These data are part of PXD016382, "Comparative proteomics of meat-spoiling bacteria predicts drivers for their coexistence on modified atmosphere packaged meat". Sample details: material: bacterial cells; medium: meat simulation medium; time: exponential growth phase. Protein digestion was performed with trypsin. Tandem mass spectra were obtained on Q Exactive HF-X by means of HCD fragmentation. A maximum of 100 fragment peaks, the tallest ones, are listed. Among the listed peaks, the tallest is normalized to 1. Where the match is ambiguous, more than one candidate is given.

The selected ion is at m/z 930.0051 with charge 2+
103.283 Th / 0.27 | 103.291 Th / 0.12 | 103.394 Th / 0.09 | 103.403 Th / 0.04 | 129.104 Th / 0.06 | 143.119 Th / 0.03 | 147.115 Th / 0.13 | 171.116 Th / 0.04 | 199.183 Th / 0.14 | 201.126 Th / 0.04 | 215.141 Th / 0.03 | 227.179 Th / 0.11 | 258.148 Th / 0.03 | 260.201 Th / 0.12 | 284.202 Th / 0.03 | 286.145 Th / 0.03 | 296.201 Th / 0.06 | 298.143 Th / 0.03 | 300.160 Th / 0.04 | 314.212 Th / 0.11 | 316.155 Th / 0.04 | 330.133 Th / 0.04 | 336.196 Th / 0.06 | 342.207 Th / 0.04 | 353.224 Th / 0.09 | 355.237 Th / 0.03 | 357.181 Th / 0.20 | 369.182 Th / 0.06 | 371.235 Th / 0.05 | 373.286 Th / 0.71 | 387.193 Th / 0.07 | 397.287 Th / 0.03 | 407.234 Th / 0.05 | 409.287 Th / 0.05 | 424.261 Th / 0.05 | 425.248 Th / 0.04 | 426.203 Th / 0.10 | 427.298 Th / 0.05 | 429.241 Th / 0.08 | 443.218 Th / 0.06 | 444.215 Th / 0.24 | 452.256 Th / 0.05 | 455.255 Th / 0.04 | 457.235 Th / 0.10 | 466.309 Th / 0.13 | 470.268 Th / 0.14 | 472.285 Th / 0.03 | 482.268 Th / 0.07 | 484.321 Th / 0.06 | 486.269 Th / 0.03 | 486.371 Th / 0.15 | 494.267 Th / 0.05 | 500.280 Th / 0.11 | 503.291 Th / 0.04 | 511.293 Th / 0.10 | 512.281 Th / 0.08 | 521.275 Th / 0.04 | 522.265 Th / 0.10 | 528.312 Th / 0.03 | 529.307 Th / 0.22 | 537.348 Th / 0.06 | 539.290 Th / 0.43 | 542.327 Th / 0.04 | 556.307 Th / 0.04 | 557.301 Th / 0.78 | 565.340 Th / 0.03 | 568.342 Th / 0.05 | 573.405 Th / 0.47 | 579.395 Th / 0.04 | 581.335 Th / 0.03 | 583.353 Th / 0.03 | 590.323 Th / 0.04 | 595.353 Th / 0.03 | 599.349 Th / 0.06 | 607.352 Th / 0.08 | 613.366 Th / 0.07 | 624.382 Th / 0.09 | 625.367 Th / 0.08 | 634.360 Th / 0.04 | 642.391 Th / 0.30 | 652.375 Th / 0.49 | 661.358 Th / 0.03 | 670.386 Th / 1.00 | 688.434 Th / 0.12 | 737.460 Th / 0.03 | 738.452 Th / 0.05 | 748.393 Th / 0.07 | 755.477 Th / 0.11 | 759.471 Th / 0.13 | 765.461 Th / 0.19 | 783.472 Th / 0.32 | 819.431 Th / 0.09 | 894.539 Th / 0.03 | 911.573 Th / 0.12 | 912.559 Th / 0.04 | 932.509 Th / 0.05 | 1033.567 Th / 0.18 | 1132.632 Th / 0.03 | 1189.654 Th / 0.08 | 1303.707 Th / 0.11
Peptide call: LIDDVNGVTLASASNIEK
ID confidence: 0.90
Elemental formula: C79H135N21O30
Calculated monoisotopic mass: 1857.9684 Da
Share of listed intensity explained: 14%
Protein: Large ribosomal subunit protein uL18 (rplR, A0A1D2LJI8)
Position in protein: 44-61
Organism: Brochothrix thermosphacta
Peptide ends: one end was not made by the enzyme
Order not shown by the fragments: T9-L10, N15-E17
Explained peaks: 147.115 y1+, 503.291 y4+, 590.323 y5+, 661.358 y6+, 748.393 y7+, 819.431 y8+, 1033.567 y10+, 1132.632 y11+, 1189.654 y12+, 1303.707 y13+, 227.179 b2+, 342.207 b3+, 457.235 b4+, 556.307 b5+, 129.104 y1-H2O+, 258.148 y2-H2O+, 371.235 y3-H2O+, 199.183 a2+, 314.212 a3+, 429.241 a4+, 528.312 a5+